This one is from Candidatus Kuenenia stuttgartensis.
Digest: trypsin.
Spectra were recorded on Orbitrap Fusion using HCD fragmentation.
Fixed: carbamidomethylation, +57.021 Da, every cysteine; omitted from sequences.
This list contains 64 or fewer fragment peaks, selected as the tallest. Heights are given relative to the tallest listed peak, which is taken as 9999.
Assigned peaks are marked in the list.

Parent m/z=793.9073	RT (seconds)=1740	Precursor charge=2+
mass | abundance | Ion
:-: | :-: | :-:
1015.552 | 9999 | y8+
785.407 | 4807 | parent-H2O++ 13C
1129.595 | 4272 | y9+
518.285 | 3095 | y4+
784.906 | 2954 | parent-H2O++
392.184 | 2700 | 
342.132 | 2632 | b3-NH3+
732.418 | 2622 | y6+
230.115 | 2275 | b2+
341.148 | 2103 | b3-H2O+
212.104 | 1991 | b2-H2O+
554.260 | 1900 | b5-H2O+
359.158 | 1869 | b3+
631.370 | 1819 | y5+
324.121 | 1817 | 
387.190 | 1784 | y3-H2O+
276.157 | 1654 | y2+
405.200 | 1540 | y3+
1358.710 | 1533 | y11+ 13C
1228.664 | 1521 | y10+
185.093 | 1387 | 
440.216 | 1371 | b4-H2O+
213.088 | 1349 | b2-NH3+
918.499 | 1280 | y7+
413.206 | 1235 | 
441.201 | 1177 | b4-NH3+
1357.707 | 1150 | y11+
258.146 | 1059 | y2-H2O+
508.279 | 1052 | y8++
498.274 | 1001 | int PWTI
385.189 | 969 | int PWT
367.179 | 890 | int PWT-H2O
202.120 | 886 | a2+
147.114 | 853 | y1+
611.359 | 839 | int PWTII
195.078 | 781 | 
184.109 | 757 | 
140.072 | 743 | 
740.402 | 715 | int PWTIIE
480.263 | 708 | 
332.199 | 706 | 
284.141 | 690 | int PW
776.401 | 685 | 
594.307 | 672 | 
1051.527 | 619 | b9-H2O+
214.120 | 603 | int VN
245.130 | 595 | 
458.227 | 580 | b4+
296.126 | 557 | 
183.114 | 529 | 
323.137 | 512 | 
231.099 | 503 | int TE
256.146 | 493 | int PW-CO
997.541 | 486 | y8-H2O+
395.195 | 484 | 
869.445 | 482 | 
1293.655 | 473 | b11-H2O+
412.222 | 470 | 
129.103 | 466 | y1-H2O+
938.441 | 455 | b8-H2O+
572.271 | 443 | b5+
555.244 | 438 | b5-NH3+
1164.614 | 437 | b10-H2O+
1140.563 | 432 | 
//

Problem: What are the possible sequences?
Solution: QTEVNPWTIIEEK [firm]

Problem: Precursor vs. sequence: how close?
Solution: Using the theoretical m/z of 793.9067, one obtains an error of +0.8 ppm.

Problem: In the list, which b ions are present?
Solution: b2, b3, b4 and b5.

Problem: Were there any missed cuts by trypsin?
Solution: None were missed.